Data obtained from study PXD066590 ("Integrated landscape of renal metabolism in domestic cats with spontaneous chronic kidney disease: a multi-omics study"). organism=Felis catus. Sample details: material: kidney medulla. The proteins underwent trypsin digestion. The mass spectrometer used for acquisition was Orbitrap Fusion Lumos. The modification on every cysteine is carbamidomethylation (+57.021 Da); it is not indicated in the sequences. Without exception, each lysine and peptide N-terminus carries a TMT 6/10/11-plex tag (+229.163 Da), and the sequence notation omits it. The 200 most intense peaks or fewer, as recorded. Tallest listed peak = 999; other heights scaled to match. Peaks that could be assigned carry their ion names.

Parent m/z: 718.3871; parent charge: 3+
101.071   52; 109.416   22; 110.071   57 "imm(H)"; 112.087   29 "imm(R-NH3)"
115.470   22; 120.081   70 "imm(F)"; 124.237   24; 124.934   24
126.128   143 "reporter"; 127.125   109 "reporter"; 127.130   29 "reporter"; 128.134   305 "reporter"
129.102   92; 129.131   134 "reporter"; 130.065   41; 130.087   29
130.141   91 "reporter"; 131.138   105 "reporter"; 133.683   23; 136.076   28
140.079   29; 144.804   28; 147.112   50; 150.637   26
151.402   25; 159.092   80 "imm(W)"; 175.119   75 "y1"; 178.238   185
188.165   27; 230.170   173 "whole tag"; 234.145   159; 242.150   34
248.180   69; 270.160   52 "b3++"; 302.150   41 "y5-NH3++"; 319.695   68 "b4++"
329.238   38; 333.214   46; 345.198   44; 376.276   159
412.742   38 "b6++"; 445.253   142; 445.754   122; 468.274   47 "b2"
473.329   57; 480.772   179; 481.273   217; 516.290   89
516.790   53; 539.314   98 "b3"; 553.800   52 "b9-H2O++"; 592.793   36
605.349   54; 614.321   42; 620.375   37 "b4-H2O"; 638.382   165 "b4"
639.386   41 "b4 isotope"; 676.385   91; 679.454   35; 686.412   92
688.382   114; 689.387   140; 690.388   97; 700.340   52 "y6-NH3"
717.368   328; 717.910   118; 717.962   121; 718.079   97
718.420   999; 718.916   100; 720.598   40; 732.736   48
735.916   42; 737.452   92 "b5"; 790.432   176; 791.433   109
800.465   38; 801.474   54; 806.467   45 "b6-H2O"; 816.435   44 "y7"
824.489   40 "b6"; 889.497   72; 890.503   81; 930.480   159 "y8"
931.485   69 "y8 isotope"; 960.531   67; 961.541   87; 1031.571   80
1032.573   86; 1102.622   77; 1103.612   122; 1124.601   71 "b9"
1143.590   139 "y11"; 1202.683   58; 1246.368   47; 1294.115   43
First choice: HTAVVSWGGVNVPNSPFR
Posterior probability: 99%
Modifications: only the fixed ones; Chemical formula: C95[13C]4H150N27[15N]O26; Calculated monoisotopic mass: 2152.1381 Da; Mass error: +0.7 ppm; From protein: Calponin-homology (CH) domain-containing protein (FLNA, A0ABI7VSR4); Protein positions: 743-760; Neutral mass: 2152.139 Da